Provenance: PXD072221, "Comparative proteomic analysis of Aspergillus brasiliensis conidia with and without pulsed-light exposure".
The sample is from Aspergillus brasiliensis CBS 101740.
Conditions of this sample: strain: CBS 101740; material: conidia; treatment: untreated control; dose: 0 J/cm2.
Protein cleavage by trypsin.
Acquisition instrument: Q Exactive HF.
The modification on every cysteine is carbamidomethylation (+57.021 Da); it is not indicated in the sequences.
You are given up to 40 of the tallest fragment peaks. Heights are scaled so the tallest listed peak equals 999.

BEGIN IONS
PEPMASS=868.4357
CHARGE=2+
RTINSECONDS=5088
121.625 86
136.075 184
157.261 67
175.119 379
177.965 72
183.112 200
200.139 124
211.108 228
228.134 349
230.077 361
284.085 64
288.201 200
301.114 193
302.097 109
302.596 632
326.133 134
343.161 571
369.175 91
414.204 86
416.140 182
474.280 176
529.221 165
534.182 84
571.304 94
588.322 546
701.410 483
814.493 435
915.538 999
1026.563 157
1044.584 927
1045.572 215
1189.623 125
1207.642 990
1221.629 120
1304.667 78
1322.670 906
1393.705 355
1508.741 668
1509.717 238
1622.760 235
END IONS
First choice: INDADYETLLNWIR
How sure: high, 99%
Error: -0.5 ppm | Matched intensity: 85% | Bond coverage: 13 of 13 | Protein match: Nephrocystin 3-like N-terminal domain-containing protein (ASPBRDRAFT_211648, A0A1L9U3L0) | Residues: 81-94 | Species: Aspergillus brasiliensis | Observed mass: 1734.857 Da | Residues the ladder does not order: none
Identified fragments: 136.075 (Imm-Y); 175.119 (y1); 200.139 (a2); 211.108 (b2-NH3); 228.134 (b2); 230.077 (int. ND); 288.201 (y2); 301.114 (int. NDA); 302.097 (int. DAD); 326.133 (b3-NH3); 343.161 (b3); 414.204 (b4); 416.140 (int. NDAD); 474.280 (y3); 529.221 (b5); 571.304 (y4-NH3); 588.322 (y4); 701.410 (y5); 814.493 (y6); 915.538 (y7); 1026.563 (y8-H2O); 1044.584 (y8); 1189.623 (y9-H2O); 1207.642 (y9); 1304.667 (y10-H2O); 1322.670 (y10); 1393.705 (y11); 1508.741 (y12); 1622.760 (y13)